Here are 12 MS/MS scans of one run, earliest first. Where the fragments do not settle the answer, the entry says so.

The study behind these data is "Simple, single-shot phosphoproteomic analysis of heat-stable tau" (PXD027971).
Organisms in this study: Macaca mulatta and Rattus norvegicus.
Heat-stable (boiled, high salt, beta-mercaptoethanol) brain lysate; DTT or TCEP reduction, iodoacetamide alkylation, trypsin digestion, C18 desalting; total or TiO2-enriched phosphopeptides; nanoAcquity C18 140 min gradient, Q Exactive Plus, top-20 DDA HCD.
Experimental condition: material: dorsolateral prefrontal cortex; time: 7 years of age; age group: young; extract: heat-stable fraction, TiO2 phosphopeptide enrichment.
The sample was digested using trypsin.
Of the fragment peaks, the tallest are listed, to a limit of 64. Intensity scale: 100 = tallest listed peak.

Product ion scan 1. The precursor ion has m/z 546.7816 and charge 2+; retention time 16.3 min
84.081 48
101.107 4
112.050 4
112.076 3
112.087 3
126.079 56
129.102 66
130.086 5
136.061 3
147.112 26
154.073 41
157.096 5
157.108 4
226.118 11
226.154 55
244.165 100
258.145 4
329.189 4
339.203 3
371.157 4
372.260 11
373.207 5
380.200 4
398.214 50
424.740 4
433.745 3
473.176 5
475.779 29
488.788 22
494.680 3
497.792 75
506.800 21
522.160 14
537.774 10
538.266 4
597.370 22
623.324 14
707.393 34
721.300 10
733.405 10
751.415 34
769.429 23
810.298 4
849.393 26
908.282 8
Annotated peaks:
  147.112 y(1)+ +K
  244.165 y(2)+ +P
  372.260 y(3)+ +K
  597.370 y(5)+ +PQ
  329.189 b(3)+ +RAT
  721.300 b(6)+ +S(ph)PQ
  849.393 b(7)+ +K
  129.102 y(1)-H2O+
  130.086 y(1)-NH3+
  226.154 y(2)-H2O+
  398.214 b(4)-H3PO4+
  623.324 b(6)-H3PO4+
  751.415 b(7)-H3PO4+
  424.740 b(8)-H3PO4++
  497.792 precursor-H3PO4++
  537.774 precursor-H2O++
  538.266 precursor-NH3++
  226.118 internal PQ
  84.081 imm K-NH3
  101.107 imm K
  112.087 imm R-NH3
Top hit: RATS(ph)PQKPK
Conf.: confident
Lower-ranked matches: none close
Modifications: phosphorylation on S4; Molecular formula: C43H78N15O16P; Bond coverage: 5 of 8; Residues the ladder does not order: R1-T3, P5-Q6

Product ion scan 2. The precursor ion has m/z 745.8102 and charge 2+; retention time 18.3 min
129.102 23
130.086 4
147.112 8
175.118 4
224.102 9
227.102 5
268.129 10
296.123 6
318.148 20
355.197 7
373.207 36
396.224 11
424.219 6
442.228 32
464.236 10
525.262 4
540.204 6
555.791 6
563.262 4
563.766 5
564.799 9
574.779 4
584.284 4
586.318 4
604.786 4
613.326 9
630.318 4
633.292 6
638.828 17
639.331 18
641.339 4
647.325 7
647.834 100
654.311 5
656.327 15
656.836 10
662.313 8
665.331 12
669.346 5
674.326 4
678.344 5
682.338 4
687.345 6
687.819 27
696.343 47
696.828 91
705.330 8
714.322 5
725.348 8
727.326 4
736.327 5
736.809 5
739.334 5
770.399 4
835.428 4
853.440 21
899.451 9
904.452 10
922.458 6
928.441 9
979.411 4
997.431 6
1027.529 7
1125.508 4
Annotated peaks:
  147.112 y(1)+ +K
  373.207 y(3)+ +PE
  540.204 y(4)+ +S(ph)
  739.334 y(6)+ +AK
  997.431 y(8)+ +EE
  1125.508 y(9)+ +K
  563.262 y(9)++
  662.313 y(11)++ +PT
  129.102 y(1)-H2O+
  130.086 y(1)-NH3+
  355.197 y(3)-H2O+
  442.228 y(4)-H3PO4+
  770.399 y(7)-H3PO4+
  899.451 y(8)-H3PO4+
  979.411 y(8)-H2O+
  1027.529 y(9)-H3PO4+
  564.799 y(10)-H3PO4++
  604.786 y(10)-H2O++
  613.326 y(11)-H3PO4++
  268.129 b(3)-H3PO4+
  396.224 b(4)-H3PO4+
  525.262 b(5)-H3PO4+
  654.311 b(6)-H3PO4+
  725.348 b(7)-H3PO4+
  853.440 b(8)-H3PO4+
  696.828 precursor-H3PO4++
  736.809 precursor-H2O++
  227.102 internal PE
  656.327 internal PTKEEA
  563.766 y(9)++ iso1
Top hit: S(ph)PTKEEAKS(ph)PEK
Conf.: confident
Lower-ranked matches: none close
Modifications: phosphorylation on S1 and phosphorylation on S9; Molecular formula: C56H97N15O28P2; Bond coverage: 7 of 11; Residues the ladder does not order: P2-T3, A7-K8, P10-E11

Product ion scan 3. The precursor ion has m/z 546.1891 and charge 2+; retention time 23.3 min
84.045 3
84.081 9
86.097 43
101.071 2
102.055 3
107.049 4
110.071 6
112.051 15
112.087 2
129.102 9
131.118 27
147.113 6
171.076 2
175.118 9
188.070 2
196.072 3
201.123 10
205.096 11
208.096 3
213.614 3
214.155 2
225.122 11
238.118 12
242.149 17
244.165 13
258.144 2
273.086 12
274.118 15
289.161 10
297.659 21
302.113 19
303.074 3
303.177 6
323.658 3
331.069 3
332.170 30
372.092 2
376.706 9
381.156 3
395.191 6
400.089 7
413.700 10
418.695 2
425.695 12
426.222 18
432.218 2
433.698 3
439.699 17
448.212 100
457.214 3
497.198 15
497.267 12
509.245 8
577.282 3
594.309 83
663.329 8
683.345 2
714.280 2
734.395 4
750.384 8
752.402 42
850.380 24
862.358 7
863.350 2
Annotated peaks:
  175.118 y(1)+ +R
  289.161 y(2)+ +N
  426.222 y(3)+ +H
  594.309 y(5)+ +PA
  297.659 y(5)++
  381.156 y(6)++ +S(ph)
  331.069 b(2)+ +S(ph)Y
  577.282 y(5)-NH3+
  663.329 y(6)-H3PO4+
  332.170 y(6)-H3PO4++
  413.700 y(7)-H3PO4++
  400.089 b(3)-H3PO4+
  303.074 a(2)+
  497.198 precursor-H3PO4++
  110.071 imm H
  112.087 imm R-NH3
Top hit: S(ph)YS(ph)PAHNR
Conf.: confident
Lower-ranked matches: none close
Modifications: phosphorylation on S1 and phosphorylation on S3; Molecular formula: C39H60N14O19P2; Bond coverage: 5 of 7; Residues the ladder does not order: S1-Y2, P4-A5

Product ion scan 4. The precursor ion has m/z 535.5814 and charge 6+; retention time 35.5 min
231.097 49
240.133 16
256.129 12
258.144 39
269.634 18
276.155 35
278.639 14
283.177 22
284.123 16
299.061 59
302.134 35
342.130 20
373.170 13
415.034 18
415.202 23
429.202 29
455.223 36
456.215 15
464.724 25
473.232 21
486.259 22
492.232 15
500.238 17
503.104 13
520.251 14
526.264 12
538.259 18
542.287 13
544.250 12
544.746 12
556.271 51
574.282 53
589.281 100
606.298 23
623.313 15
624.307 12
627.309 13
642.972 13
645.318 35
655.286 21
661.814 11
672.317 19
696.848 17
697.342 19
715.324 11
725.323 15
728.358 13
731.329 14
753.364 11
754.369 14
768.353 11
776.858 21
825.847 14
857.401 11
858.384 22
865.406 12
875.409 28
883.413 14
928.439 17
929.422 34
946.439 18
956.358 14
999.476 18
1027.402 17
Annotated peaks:
  276.155 y(2)+ +EK
  492.232 y(4)+ +SE
  589.281 y(5)+ +P
  956.358 y(8)+ +GET(ph)
  1027.402 y(9)+ +A
  655.286 y(12)++ +PGK
  825.847 y(15)++ +PDE
  731.329 y(21)+++
  473.232 b(5)+
  574.282 b(6)+ +T
  645.318 b(7)+ +A
  875.409 b(9)+ +TE
  946.439 b(10)+ +A
  672.317 b(15)++
  258.144 y(2)-H2O+
  606.298 y(12)-H3PO4++
  776.858 y(15)-H3PO4++
  455.223 b(5)-H2O+
  556.271 b(6)-H2O+
  278.639 b(6)-H2O++
  627.309 b(7)-H2O+
  728.358 b(8)-H2O+
  857.401 b(9)-H2O+
  858.384 b(9)-NH3+
  429.202 b(9)-H2O++
  928.439 b(10)-H2O+
  929.422 b(10)-NH3+
  464.724 b(10)-H2O++
  999.476 b(11)-H2O+
  500.238 b(11)-H2O++
  231.097 internal TE
  240.133 internal AAP
  283.177 internal PGK
  284.123 internal EPG
  302.134 internal ATE
  342.130 internal PDE
  373.170 internal ATEA
Top hit: KGEGTTATEAAPATGSKPDEPGKAGET(ph)PSEEK
Conf.: probable
Lower-ranked matches: none close
Modifications: phosphorylation on T27; Molecular formula: C129H211N36O57P; Bond coverage: 14 of 31; Residues the ladder does not order: K1-T5, T8-E9, P12-G15, S16-K17, P18-E20, P21-K23, G25-T27, S29-E30, E31-K32

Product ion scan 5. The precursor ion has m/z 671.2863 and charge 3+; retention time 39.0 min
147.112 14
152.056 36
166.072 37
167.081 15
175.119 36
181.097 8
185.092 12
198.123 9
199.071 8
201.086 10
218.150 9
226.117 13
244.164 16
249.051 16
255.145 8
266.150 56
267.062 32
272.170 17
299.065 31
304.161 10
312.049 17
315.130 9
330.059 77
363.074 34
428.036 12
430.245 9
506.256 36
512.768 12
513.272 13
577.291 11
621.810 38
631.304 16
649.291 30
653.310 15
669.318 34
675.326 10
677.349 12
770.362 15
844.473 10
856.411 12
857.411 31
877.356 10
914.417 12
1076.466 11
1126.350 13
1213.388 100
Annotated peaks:
  147.112 y(1)+ +K
  506.256 y(5)+
  669.318 y(6)+ +Y
  770.362 y(7)+ +T
  914.417 y(9)+ +GS
  167.081 b(2)-H3PO4+
  266.150 b(3)-H3PO4+
Top hit: S(ph)PVGKS(ph)PPSTGSTYGSSQK
Conf.: possible
Lower-ranked matches: S(ph)PVGKSPPS(ph)TGSTYGSSQK (unlikely); SPVGKS(ph)PPS(ph)TGSTYGSSQK (unlikely)
These differ only in where the modification sits.

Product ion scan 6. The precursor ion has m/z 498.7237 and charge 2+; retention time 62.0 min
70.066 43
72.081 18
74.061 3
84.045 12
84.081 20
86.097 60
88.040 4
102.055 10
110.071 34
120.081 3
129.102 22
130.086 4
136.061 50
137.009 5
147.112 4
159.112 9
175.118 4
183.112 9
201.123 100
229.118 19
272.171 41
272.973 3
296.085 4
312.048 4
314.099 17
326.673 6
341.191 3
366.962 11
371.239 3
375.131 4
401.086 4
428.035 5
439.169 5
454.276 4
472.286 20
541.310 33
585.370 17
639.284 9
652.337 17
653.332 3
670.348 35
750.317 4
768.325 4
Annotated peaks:
  175.118 y(1)+ +R
  272.171 y(2)+ +P
  439.169 y(3)+ +S(ph)
  639.284 y(5)+ +SL
  768.325 y(6)+ +E
  229.118 b(2)+ +DL
  341.191 y(3)-H3PO4+
  454.276 y(4)-H3PO4+
  541.310 y(5)-H3PO4+
  670.348 y(6)-H3PO4+
  750.317 y(6)-H2O+
  88.040 a(1)+
  201.123 a(2)+
  70.066 imm P
  84.045 imm E-H2O
  86.097 imm L/I
  102.055 imm E
Top hit: DLESLS(ph)PR
Conf.: likely
Lower-ranked matches: DLES(ph)LSPR (unlikely)
These differ only in where the modification sits.

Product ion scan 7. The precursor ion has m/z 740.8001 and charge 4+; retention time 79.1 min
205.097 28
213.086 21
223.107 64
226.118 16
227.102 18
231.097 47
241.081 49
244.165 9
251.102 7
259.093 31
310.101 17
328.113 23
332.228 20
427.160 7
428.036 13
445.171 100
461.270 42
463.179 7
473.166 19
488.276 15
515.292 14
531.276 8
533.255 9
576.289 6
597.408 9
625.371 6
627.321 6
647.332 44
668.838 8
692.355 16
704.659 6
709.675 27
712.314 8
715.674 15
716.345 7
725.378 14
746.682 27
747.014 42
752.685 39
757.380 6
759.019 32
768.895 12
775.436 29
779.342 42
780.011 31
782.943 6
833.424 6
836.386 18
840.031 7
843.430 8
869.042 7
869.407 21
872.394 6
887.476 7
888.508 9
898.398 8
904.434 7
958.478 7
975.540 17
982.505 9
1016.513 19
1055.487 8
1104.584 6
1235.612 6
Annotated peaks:
  332.228 y(3)+ +GKK
  461.270 y(4)+ +E
  576.289 y(5)+ +D
  647.332 y(6)+ +A
  775.436 y(7)+ +K
  888.508 y(8)+ +L
  975.540 y(9)+ +S
  488.276 y(9)++
  1104.584 y(10)+ +E
  1235.612 y(11)+ +M
  668.838 y(12)++ +T
  725.378 y(13)++ +L
  768.895 y(14)++ +S
  833.424 y(15)++ +E
  259.093 b(2)+ +EE
  241.081 b(2)-H2O+
  328.113 b(3)-H3PO4+
  231.097 a(2)+
Top hit: EES(ph)YES(ph)SGEHESLTMESLKADEGKK
Conf.: unlikely
Lower-ranked matches: EESYES(ph)S(ph)GEHESLTMESLKADEGKK (unlikely); EES(ph)YESS(ph)GEHESLTMESLKADEGKK (unlikely)
These differ only in where the modification sits.

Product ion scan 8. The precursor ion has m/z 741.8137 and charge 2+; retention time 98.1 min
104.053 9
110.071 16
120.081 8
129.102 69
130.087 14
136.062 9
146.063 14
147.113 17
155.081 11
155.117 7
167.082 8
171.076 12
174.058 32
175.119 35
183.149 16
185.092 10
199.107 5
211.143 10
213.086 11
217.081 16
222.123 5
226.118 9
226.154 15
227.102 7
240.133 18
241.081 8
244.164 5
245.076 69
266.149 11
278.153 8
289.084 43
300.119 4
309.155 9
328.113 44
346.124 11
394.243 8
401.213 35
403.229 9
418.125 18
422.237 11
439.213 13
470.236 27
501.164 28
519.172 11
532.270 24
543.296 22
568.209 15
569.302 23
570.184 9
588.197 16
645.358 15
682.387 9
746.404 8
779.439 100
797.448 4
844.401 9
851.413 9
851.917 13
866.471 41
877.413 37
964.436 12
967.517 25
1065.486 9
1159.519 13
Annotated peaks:
  175.119 y(1)+ +R
  401.213 y(3)+ +PE
  568.209 y(4)+ +S(ph)
  877.413 y(7)+ +PLV
  439.213 y(7)++
  964.436 y(8)+ +S
  1065.486 y(9)+ +T
  174.058 b(1)+ +(ac)-M
  289.084 b(2)+ +D
  418.125 b(3)+ +E
  519.172 b(4)+ +T
  470.236 y(4)-H3PO4+
  569.302 y(5)-H3PO4+
  682.387 y(6)-H3PO4+
  779.439 y(7)-H3PO4+
  866.471 y(8)-H3PO4+
  967.517 y(9)-H3PO4+
  501.164 b(4)-H2O+
  588.197 b(5)-H2O+
  146.063 a(1)+
  167.082 internal SP-H2O
  183.149 internal PL-CO
  185.092 internal SP
  199.107 internal PE-CO
  211.143 internal PL
  217.081 internal DE-CO
  227.102 internal PE
  245.076 internal DE
  328.113 internal DET-H2O
  346.124 internal DET
  104.053 imm M
Top hit: (ac)-MDETSPLVS(ph)PER
Conf.: confident
Lower-ranked matches: none close
Modifications: acetylation on the N-terminus and phosphorylation on S9; Molecular formula: C58H96N15O26PS; Bond coverage: 8 of 11; Residues the ladder does not order: P6-V8, P10-E11

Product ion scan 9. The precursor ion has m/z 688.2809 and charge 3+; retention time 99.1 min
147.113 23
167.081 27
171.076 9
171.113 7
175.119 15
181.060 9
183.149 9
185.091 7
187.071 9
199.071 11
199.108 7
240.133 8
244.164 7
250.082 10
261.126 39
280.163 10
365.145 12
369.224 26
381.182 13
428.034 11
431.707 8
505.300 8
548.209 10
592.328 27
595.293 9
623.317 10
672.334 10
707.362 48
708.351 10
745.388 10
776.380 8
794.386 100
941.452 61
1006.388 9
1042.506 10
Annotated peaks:
  147.113 y(1)+ +K
  505.300 y(5)+
  592.328 y(6)+ +S
  707.362 y(7)+ +D
  794.386 y(8)+ +S
  941.452 y(9)+ +F
  1042.506 y(10)+ +T
  776.380 y(8)-H2O+
  199.071 b(2)-H2O+
  171.113 internal AV
  199.108 internal PT
Top hit: ESS(ph)PLYS(ph)PTFSDSTSAVK
Conf.: possible
Lower-ranked matches: ES(ph)S(ph)PLYSPTFSDSTSAVK (unlikely); ES(ph)SPLYS(ph)PTFSDSTSAVK (unlikely)
These differ only in where the modification sits.

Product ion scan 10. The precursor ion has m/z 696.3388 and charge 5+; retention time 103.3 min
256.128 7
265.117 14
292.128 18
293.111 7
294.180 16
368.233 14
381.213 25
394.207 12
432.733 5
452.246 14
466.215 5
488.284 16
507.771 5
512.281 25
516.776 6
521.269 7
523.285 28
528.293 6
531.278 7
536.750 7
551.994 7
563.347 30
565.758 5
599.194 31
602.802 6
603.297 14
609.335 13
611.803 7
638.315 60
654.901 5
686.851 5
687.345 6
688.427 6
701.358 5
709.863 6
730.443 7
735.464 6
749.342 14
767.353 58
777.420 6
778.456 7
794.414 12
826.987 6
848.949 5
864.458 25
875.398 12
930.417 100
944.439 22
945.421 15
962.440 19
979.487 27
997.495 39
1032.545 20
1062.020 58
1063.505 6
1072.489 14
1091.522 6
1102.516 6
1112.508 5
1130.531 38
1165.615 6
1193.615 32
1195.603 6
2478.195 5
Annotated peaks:
  294.180 y(2)+ +FK
  381.213 y(3)+ +S
  452.246 y(4)+ +A
  523.285 y(5)+ +A
  638.315 y(6)+ +D
  767.353 y(7)+ +E
  930.417 y(8)+ +Y
  1062.020 y(19)++
  875.398 b(8)+
  962.440 b(9)+ +S
  1130.531 b(11)+ +PA
  565.758 b(11)++
  749.342 y(7)-H2O+
  512.281 b(5)-H3PO4+
  609.335 b(6)-H3PO4+
  777.420 b(8)-H3PO4+
  864.458 b(9)-H3PO4+
  944.439 b(9)-H2O+
  945.421 b(9)-NH3+
  432.733 b(9)-H3PO4++
  1032.545 b(11)-H3PO4+
  1112.508 b(11)-H2O+
  516.776 b(11)-H3PO4++
  256.128 internal PAS
  265.117 internal YE-CO
  293.111 internal YE
  394.207 internal PAPQ
  521.269 internal PPASPA
Top hit: AKTQT(ph)PPASPAPQPTEERLPSSPVYEDAASFK
Conf.: likely
Lower-ranked matches: AKT(ph)QTPPASPAPQPTEERLPSSPVYEDAASFK (unlikely)
These differ only in where the modification sits.

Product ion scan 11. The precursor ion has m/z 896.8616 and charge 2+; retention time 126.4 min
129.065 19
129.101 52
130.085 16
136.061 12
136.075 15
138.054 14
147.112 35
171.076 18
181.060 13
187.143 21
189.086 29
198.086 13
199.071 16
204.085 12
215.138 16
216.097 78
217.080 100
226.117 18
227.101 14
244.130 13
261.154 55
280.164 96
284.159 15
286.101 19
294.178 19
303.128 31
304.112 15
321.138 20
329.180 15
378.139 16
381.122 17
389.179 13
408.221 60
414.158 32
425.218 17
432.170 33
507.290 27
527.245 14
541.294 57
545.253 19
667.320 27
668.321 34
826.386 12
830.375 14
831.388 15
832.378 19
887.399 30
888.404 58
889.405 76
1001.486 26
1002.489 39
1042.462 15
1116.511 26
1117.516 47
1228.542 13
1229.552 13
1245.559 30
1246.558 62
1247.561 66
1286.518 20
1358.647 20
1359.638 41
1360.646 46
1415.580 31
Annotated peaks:
  147.112 y(1)+ +K
  294.178 y(2)+ +F
  425.218 y(3)+ +M
  826.386 y(6)+ +NTW
  1042.462 y(8)+ +TD
  1286.518 y(10)+ +DE
  1415.580 y(11)+ +E
  378.139 b(3)+ +S(ph)PL
  129.101 y(1)-H2O+
  130.085 y(1)-NH3+
  280.164 b(3)-H3PO4+
Top hit: S(ph)PLEDETDNTWMFK
Conf.: probable
Lower-ranked matches: none close
Modifications: phosphorylation on S1; Molecular formula: C75H110N17O30PS; Bond coverage: 7 of 13; Residues the ladder does not order: S1-L3, D5-E6, T7-D8, N9-W11

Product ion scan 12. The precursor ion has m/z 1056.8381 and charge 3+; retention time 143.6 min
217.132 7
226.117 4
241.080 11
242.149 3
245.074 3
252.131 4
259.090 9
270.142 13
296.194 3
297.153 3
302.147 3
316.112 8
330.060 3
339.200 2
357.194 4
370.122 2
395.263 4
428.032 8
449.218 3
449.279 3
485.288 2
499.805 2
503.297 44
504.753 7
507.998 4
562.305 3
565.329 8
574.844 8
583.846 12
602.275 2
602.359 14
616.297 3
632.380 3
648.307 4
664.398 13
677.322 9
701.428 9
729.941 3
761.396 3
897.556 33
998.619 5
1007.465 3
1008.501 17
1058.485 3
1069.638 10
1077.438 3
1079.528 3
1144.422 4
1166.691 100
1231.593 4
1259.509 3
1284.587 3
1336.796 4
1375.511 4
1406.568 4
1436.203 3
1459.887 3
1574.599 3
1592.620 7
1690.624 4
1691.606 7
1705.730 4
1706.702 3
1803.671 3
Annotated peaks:
  503.297 y(4)+
  602.359 y(5)+ +V
  701.428 y(6)+ +V
  897.556 y(8)+ +PV
  449.279 y(8)++
  499.805 y(9)++ +T
  1069.638 y(10)+ +A
  1166.691 y(11)+ +P
  583.846 y(11)++
  1336.796 y(13)+ +GI
  297.153 b(3)+ +AQP
  648.307 b(6)+ +FGF
  761.396 b(7)+ +I
  1259.509 b(11)+
  1574.599 b(14)+ +DAE
  485.288 y(4)-H2O+
  574.844 y(11)-H2O++
  1436.203 y(27)-H3PO4++
  226.117 internal QP
  241.080 internal EE-H2O
  252.131 internal PAT-H2O
  259.090 internal EE
  270.142 internal PAT
  296.194 internal PVV
  302.147 internal PFG
  316.112 internal DAE
  339.200 internal GIPA
  357.194 internal PMK
  395.263 internal PVVV
  449.218 internal PFGF
  565.329 internal PATPVV
  677.322 internal PFGFID
Top hit: AQPFGFIDS(ph)DTDAEEEGIPATPVVVPMKK
Conf.: likely
Lower-ranked matches: AQPFGFIDSDT(ph)DAEEEGIPATPVVVPMKK (unlikely)
These differ only in where the modification sits.